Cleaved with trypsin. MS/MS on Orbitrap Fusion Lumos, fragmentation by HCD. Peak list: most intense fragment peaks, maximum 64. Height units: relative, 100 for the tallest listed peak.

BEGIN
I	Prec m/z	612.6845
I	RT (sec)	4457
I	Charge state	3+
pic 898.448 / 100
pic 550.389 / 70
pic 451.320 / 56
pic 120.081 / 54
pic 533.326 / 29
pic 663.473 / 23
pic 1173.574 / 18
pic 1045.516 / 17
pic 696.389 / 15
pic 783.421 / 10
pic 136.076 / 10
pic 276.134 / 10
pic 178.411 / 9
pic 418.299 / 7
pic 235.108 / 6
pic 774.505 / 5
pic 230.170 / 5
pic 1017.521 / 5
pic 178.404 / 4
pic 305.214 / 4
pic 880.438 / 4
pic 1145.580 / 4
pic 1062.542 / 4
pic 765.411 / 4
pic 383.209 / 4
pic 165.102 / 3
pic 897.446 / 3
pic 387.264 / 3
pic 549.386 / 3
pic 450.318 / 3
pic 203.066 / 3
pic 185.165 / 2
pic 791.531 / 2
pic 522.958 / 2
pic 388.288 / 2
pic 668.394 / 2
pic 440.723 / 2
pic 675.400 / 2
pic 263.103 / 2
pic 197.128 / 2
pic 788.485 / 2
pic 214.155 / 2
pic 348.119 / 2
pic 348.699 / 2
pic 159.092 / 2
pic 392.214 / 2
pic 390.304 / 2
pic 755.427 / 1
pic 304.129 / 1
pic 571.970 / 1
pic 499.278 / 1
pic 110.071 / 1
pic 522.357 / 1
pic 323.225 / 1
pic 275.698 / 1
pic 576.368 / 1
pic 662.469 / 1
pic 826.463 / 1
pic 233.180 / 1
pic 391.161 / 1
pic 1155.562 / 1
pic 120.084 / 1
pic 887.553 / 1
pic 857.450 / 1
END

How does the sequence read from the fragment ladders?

Precursor record: m/z 612.6845 | charge 3+ | neutral mass 1835.032 Da.

Series: y; read from: C-terminus; start: water plus a proton (19.018):
y1 451.320: +432.302 = K(+304.21)
y2 550.389: +99.069 = V
y3 663.473: +113.084 = L/I
y4 791.531: +128.058 = Q
From the final y ion to the whole peptide (MH+): 1044.51 = an open gap

b series, N-terminal residue first, counted from a proton (1.007):
b1 418.299: +417.292 = L/I with the terminal +304.21
b2 533.326: +115.027 = D
b3 696.389: +163.063 = Y
b4 783.421: +87.032 = S
b5 898.448: +115.027 = D
b6 1045.516: +147.068 = F
b7 1173.574: +128.058 = Q
Final b -> MH+ less water: 644.45 = an open gap

The peptide comes out as (tmtpro)-LDYSDFQIVK(tmtpro), calculated mass 1835.033 Da. The steps do not tell L from I, so the letters chosen there are not shown by the ladders.

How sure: 0.99
Fragment ions: Imm-F = 120.081, Imm-Y = 136.076, SD internal = 203.066, DF-CO internal = 235.108, DF internal = 263.103, y2++ = 275.698, FQ internal = 276.134, intact tag = 305.214, a1 = 390.304, DFQ internal = 391.161, b1 = 418.299, y1 = 451.320, b2 = 533.326, y2 = 550.389, y3 = 663.473, a3 = 668.394, b3 = 696.389, a4 = 755.427, b4-H2O = 765.411, y4-NH3 = 774.505, b4 = 783.421, y4 = 791.531, b5-H2O = 880.438, b5 = 898.448, a6 = 1017.521, b6 = 1045.516, a7 = 1145.580, b7-H2O = 1155.562, b7 = 1173.574